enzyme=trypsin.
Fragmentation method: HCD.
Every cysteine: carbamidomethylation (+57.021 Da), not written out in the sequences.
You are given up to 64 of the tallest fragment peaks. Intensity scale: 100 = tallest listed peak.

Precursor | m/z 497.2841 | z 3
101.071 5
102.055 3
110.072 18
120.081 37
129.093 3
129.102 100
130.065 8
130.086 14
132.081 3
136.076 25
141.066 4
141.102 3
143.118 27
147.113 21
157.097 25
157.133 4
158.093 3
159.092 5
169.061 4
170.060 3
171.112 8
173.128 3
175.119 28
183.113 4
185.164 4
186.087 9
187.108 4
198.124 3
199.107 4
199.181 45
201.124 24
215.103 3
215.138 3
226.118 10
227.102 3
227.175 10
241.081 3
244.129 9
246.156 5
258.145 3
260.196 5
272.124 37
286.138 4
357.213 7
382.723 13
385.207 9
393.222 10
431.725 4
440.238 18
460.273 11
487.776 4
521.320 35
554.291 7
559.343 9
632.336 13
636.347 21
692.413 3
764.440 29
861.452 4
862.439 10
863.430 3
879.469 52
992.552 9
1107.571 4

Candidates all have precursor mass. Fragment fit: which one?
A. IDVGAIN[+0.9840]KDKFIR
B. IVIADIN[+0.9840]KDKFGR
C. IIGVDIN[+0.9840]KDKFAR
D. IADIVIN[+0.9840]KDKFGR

Pick C, IIGVDIN[+0.9840]KDKFAR. Matches among the b and y ions: 2 for A, 1 for B, 14 for C and 1 for D.

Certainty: confident, 99%
Identified fragments: 120.08: Imm-F | 129.10: int. GV-CO | 143.12: int. IG-CO | 157.10: int. GV | 158.09: y1-NH3+ | 171.11: int. IG | 175.12: y1+ | 187.11: int. VD-CO | 199.18: a2+ | 215.10: int. VD | 227.18: b2+ | 244.13: int. N[+0.9840]K | 246.16: y2+ | 272.12: int. GVD | 357.21: int. IN[+0.9840]K | 382.72: y6++ | 385.21: int. IGVD | 393.22: y3+ | 431.73: y7-NH3++ | 440.24: y7++ | 487.78: y8-H2O++ | 521.32: y4+ | 554.29: y9++ | 632.34: y11++ | 636.35: y5+ | 764.44: y6+ | 861.45: y7-H2O+ | 862.44: y7-NH3+ | 879.47: y7+ | 992.55: y8+ | 1107.57: y9+